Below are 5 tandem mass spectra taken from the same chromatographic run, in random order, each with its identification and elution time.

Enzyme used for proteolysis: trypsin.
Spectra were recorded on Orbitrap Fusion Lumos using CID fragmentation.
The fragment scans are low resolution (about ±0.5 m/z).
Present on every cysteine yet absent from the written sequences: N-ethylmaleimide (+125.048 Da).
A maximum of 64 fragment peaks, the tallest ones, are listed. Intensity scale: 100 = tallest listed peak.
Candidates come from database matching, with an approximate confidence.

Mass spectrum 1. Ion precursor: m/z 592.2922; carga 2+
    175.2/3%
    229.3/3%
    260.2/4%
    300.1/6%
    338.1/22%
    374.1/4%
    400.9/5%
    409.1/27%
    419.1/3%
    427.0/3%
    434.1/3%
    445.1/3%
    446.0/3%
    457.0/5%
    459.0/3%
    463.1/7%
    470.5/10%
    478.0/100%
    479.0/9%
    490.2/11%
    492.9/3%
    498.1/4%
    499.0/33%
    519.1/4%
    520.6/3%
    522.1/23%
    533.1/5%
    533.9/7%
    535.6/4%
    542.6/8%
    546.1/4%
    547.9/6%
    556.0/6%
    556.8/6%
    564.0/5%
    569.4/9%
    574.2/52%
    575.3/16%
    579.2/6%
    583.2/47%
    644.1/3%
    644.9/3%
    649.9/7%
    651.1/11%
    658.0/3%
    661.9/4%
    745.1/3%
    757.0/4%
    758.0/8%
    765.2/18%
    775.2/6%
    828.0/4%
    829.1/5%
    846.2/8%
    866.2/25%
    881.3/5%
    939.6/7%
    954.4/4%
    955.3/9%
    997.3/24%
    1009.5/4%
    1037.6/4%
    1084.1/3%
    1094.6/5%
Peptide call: VSMTNELAYR (0.99)
Peak identities:
    175.2/3% (y1)
    229.3/3% (unknown)
    260.2/4% (unknown)
    300.1/6% (unknown)
    338.1/22% (y2)
    374.1/4% (unknown)
    400.9/5% (b4-H2O)
    409.1/27% (y3)
    419.1/3% (b4)
    427.0/3% (unknown)
    434.1/3% (unknown)
    445.1/3% (unknown)
    446.0/3% (unknown)
    457.0/5% (unknown)
    459.0/3% (unknown)
    463.1/7% (unknown)
    470.5/10% (unknown)
    478.0/100% (unknown)
    479.0/9% (unknown)
    490.2/11% (y8-H2O++)
    492.9/3% (unknown)
    498.1/4% (unknown)
    499.0/33% (y8++)
    519.1/4% (unknown)
    520.6/3% (unknown)
    522.1/23% (y4)
    533.1/5% (b5)
    533.9/7% (unknown)
    535.6/4% (unknown)
    542.6/8% (y9++)
    546.1/4% (unknown)
    547.9/6% (unknown)
    556.0/6% (unknown)
    556.8/6% (unknown)
    564.0/5% (unknown)
    569.4/9% (unknown)
    574.2/52% (unknown)
    575.3/16% (unknown)
    579.2/6% (unknown)
    583.2/47% (p-H2O++)
    644.1/3% (b6-H2O)
    644.9/3% (unknown)
    649.9/7% (unknown)
    651.1/11% (y5)
    658.0/3% (unknown)
    661.9/4% (unknown)
    745.1/3% (unknown)
    757.0/4% (unknown)
    758.0/8% (unknown)
    765.2/18% (y6)
    775.2/6% (b7)
    828.0/4% (unknown)
    829.1/5% (unknown)
    846.2/8% (b8)
    866.2/25% (y7)
    881.3/5% (unknown)
    939.6/7% (unknown)
    954.4/4% (unknown)
    955.3/9% (unknown)
    997.3/24% (y8)
    1009.5/4% (b9)
    1037.6/4% (unknown)
    1084.1/3% (unknown)
    1094.6/5% (unknown)
Retention time: 31.6 min

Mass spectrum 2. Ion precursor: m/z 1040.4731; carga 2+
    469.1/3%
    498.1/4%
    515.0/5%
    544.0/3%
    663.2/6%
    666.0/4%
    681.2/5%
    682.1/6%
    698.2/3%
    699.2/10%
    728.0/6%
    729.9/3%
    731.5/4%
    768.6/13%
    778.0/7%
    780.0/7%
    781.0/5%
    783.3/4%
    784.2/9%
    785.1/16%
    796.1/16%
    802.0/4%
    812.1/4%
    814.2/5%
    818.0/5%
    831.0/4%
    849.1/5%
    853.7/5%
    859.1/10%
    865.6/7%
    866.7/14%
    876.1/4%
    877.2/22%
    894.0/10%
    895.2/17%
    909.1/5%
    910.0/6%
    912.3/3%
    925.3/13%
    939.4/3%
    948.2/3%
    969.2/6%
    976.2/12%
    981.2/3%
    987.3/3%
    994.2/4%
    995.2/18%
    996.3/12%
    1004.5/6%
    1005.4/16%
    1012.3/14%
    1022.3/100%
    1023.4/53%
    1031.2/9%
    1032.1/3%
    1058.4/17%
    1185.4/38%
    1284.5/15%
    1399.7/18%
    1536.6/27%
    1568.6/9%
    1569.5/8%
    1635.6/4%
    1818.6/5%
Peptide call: EMLAVHDVYPENQYESR (0.99)
Peak identities:
    469.1/3% (unknown)
    498.1/4% (unknown)
    515.0/5% (unknown)
    544.0/3% (b5)
    663.2/6% (b6-H2O)
    666.0/4% (unknown)
    681.2/5% (b6)
    682.1/6% (y5)
    698.2/3% (unknown)
    699.2/10% (unknown)
    728.0/6% (unknown)
    729.9/3% (unknown)
    731.5/4% (unknown)
    768.6/13% (y12++)
    778.0/7% (unknown)
    780.0/7% (unknown)
    781.0/5% (unknown)
    783.3/4% (unknown)
    784.2/9% (unknown)
    785.1/16% (unknown)
    796.1/16% (y6 or b7)
    802.0/4% (unknown)
    812.1/4% (unknown)
    814.2/5% (unknown)
    818.0/5% (unknown)
    831.0/4% (unknown)
    849.1/5% (unknown)
    853.7/5% (unknown)
    859.1/10% (unknown)
    865.6/7% (unknown)
    866.7/14% (unknown)
    876.1/4% (unknown)
    877.2/22% (b8-H2O)
    894.0/10% (unknown)
    895.2/17% (b8)
    909.1/5% (unknown)
    910.0/6% (unknown)
    912.3/3% (unknown)
    925.3/13% (y7)
    939.4/3% (unknown)
    948.2/3% (unknown)
    969.2/6% (unknown)
    976.2/12% (y16++)
    981.2/3% (unknown)
    987.3/3% (unknown)
    994.2/4% (unknown)
    995.2/18% (unknown)
    996.3/12% (unknown)
    1004.5/6% (unknown)
    1005.4/16% (y8-NH3)
    1012.3/14% (unknown)
    1022.3/100% (y8)
    1023.4/53% (y8 isotope)
    1031.2/9% (p-H2O++)
    1032.1/3% (unknown)
    1058.4/17% (b9)
    1185.4/38% (y9)
    1284.5/15% (y10 or b11)
    1399.7/18% (unknown)
    1536.6/27% (y12)
    1568.6/9% (unknown)
    1569.5/8% (unknown)
    1635.6/4% (y13)
    1818.6/5% (b15)
Retention time: 49.5 min

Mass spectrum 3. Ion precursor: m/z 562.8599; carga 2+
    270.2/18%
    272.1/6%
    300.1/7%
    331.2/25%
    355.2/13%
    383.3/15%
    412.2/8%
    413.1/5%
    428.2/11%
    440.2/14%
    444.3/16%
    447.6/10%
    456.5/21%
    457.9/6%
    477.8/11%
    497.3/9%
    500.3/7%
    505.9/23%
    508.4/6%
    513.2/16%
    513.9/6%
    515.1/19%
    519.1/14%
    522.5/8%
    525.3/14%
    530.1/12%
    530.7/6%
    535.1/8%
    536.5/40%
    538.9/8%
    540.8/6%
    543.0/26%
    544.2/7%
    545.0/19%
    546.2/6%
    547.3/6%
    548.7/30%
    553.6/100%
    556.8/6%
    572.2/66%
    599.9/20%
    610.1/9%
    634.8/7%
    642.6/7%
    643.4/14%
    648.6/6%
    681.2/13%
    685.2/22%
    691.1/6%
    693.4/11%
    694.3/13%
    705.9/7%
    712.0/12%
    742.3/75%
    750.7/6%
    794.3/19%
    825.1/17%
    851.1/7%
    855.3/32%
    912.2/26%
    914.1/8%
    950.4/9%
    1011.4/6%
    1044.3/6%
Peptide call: LGVIGLGAIGVR (0.99)
Peak identities:
    270.2/18% (b3)
    272.1/6% (unknown)
    300.1/7% (unknown)
    331.2/25% (y3)
    355.2/13% (a4)
    383.3/15% (b4)
    412.2/8% (a5)
    413.1/5% (unknown)
    428.2/11% (y9++)
    440.2/14% (b5)
    444.3/16% (y4)
    447.6/10% (unknown)
    456.5/21% (unknown)
    457.9/6% (unknown)
    477.8/11% (y10++)
    497.3/9% (y5-H2O)
    500.3/7% (unknown)
    505.9/23% (unknown)
    508.4/6% (unknown)
    513.2/16% (unknown)
    513.9/6% (unknown)
    515.1/19% (y5)
    519.1/14% (unknown)
    522.5/8% (unknown)
    525.3/14% (unknown)
    530.1/12% (unknown)
    530.7/6% (unknown)
    535.1/8% (unknown)
    536.5/40% (unknown)
    538.9/8% (unknown)
    540.8/6% (unknown)
    543.0/26% (unknown)
    544.2/7% (unknown)
    545.0/19% (unknown)
    546.2/6% (unknown)
    547.3/6% (unknown)
    548.7/30% (unknown)
    553.6/100% (p-H2O++)
    556.8/6% (unknown)
    572.2/66% (y6)
    599.9/20% (unknown)
    610.1/9% (b7)
    634.8/7% (unknown)
    642.6/7% (unknown)
    643.4/14% (unknown)
    648.6/6% (unknown)
    681.2/13% (b8)
    685.2/22% (y7)
    691.1/6% (unknown)
    693.4/11% (unknown)
    694.3/13% (unknown)
    705.9/7% (unknown)
    712.0/12% (unknown)
    742.3/75% (y8)
    750.7/6% (unknown)
    794.3/19% (b9)
    825.1/17% (unknown)
    851.1/7% (unknown)
    855.3/32% (y9)
    912.2/26% (unknown)
    914.1/8% (unknown)
    950.4/9% (b11)
    1011.4/6% (unknown)
    1044.3/6% (unknown)
Retention time: 87.3 min

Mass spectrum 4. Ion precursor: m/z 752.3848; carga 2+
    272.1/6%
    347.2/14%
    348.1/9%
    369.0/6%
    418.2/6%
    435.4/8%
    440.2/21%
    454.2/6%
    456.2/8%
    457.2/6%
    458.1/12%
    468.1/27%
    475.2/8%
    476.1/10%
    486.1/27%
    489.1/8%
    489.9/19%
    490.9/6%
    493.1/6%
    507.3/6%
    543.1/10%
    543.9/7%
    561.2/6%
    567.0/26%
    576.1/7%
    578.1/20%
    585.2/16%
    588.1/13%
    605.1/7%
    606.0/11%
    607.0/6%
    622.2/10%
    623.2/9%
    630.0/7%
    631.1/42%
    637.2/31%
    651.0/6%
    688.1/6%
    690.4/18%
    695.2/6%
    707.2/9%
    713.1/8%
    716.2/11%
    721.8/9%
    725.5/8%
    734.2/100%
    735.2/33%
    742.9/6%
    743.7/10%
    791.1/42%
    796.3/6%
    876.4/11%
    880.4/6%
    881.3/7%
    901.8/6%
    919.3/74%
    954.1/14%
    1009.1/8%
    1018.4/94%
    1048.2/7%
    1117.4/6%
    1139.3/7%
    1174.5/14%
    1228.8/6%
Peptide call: EISGVVQTNSAAAEK (0.99)
Peak identities:
    272.1/6% (unknown)
    347.2/14% (y3)
    348.1/9% (unknown)
    369.0/6% (b4-H2O)
    418.2/6% (y4)
    435.4/8% (unknown)
    440.2/21% (unknown)
    454.2/6% (unknown)
    456.2/8% (unknown)
    457.2/6% (unknown)
    458.1/12% (a5)
    468.1/27% (b5-H2O)
    475.2/8% (unknown)
    476.1/10% (unknown)
    486.1/27% (b5)
    489.1/8% (y5)
    489.9/19% (unknown)
    490.9/6% (unknown)
    493.1/6% (unknown)
    507.3/6% (unknown)
    543.1/10% (unknown)
    543.9/7% (unknown)
    561.2/6% (unknown)
    567.0/26% (unknown)
    576.1/7% (y6)
    578.1/20% (unknown)
    585.2/16% (b6)
    588.1/13% (unknown)
    605.1/7% (unknown)
    606.0/11% (unknown)
    607.0/6% (unknown)
    622.2/10% (y13-H2O++)
    623.2/9% (unknown)
    630.0/7% (unknown)
    631.1/42% (y13++)
    637.2/31% (unknown)
    651.0/6% (unknown)
    688.1/6% (unknown)
    690.4/18% (y7)
    695.2/6% (unknown)
    707.2/9% (unknown)
    713.1/8% (unknown)
    716.2/11% (unknown)
    721.8/9% (unknown)
    725.5/8% (unknown)
    734.2/100% (unknown)
    735.2/33% (unknown)
    742.9/6% (unknown)
    743.7/10% (unknown)
    791.1/42% (y8)
    796.3/6% (b8-H2O)
    876.4/11% (unknown)
    880.4/6% (unknown)
    881.3/7% (unknown)
    901.8/6% (unknown)
    919.3/74% (y9)
    954.1/14% (unknown)
    1009.1/8% (unknown)
    1018.4/94% (y10)
    1048.2/7% (unknown)
    1117.4/6% (y11)
    1139.3/7% (unknown)
    1174.5/14% (y12)
    1228.8/6% (unknown)
Retention time: 18.5 min

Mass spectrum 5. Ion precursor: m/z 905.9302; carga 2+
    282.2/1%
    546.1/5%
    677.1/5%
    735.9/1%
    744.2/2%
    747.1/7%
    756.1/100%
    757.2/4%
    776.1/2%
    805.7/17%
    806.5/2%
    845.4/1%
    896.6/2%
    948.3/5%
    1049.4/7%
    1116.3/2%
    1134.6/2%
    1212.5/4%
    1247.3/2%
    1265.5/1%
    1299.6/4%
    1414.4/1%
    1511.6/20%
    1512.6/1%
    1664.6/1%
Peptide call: VTVPDSYTGDVMGDLNK (0.99)
Peak identities:
    282.2/1% (unknown)
    546.1/5% (y5)
    677.1/5% (y6)
    735.9/1% (unknown)
    744.2/2% (b7-H2O)
    747.1/7% (y14-H2O++)
    756.1/100% (y14++)
    757.2/4% (unknown)
    776.1/2% (y7)
    805.7/17% (y15++)
    806.5/2% (unknown)
    845.4/1% (unknown)
    896.6/2% (unknown)
    948.3/5% (y9)
    1049.4/7% (y10)
    1116.3/2% (b11-H2O)
    1134.6/2% (b11)
    1212.5/4% (y11)
    1247.3/2% (b12-H2O)
    1265.5/1% (b12)
    1299.6/4% (y12)
    1414.4/1% (unknown)
    1511.6/20% (y14)
    1512.6/1% (y14 isotope)
    1664.6/1% (b16)
Retention time: 72.8 min